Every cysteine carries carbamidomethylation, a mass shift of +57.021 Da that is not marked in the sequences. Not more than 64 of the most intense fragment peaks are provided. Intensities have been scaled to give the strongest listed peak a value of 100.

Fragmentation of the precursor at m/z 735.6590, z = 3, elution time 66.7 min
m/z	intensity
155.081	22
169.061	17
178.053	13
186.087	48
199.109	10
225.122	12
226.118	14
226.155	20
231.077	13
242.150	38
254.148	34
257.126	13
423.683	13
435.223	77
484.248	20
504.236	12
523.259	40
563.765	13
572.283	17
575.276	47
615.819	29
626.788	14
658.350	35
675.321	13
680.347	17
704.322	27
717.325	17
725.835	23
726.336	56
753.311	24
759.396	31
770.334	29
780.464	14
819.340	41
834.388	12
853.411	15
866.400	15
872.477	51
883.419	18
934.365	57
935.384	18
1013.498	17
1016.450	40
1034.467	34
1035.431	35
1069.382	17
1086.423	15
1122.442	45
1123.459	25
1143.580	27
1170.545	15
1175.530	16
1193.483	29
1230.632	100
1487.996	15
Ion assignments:
934.37 → y8
186.09 → b2
575.28 → y5
1122.44 → y10
819.34 → y7
1035.43 → y9
770.33 → b8
1193.48 → y11
704.32 → y6
753.31 → b8-NH3
484.25 → b5
883.42 → b9
169.06 → b2-NH3
1170.55 → b12
866.40 → b9-NH3
257.13 → b3
504.24 → y4
Putative peptide: GQANIDGNIEASTDDEANNEK
How sure: confident, 99%
Modifications: none; Molecular formula: C86H137N27O41; Precursor mass error: +3.9 ppm; Protein match: U3 small nucleolar RNA-associated protein 8 (UTP8, P53276); Position in protein: 83-103

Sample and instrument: Sample species: Saccharomyces cerevisiae. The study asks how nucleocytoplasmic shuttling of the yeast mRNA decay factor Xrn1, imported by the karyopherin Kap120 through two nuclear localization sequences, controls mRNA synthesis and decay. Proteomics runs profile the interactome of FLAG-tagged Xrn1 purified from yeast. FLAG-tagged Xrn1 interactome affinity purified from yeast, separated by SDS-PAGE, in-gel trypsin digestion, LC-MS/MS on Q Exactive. The sample: treatment: anti-FLAG pull-down (bait Xrn1-FLAG); extract: SDS-PAGE in-gel tryptic digest. Protein cleavage by trypsin. The instrument in this experiment was Q Exactive; ions were fragmented by HCD.